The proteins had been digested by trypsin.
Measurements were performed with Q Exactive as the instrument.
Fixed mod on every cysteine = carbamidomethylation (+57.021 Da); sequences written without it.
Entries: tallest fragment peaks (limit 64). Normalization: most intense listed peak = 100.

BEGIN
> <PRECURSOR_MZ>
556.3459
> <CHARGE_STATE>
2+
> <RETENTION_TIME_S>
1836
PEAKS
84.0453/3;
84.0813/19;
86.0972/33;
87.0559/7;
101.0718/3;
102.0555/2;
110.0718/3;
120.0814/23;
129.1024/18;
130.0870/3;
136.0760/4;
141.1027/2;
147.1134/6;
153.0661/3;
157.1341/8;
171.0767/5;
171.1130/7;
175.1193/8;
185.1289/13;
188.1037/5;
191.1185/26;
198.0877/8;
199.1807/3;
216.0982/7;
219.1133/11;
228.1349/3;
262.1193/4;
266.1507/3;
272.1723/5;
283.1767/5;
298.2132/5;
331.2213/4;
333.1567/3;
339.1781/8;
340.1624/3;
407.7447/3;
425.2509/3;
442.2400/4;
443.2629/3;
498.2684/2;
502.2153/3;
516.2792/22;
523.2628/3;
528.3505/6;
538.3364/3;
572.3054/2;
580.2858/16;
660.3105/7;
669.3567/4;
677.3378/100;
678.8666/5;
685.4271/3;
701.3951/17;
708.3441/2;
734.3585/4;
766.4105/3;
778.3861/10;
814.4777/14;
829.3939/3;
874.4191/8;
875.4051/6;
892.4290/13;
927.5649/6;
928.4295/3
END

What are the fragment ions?
K-NH3 immonium 84.0813, L/I immonium 86.0972, N immonium 87.0559, y1-H2O 129.1024, y1-NH3 130.0870, y1 147.1134, a2 157.1341, b2 185.1289, int GKP 283.1767, b3 298.2132, y8++ 407.7447, y5-H2O 498.2684, y5 516.2792, y7 701.3951, y8 814.4777, y9 927.5649

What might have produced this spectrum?
LALLGKPNTGK (probable, 85%); else IALIGKPNTGK (outside chance, 10%)
These differ only by I and L, which have the same mass.
Probably co-isolated: AFNTPGGQYR, charge 2, m/z 555.77; its peaks: y1 175.1193, b2 219.1133, b3 333.1567, y4 523.2628, y5 580.2858, y6 677.3378, y7 778.3861, y8 892.4290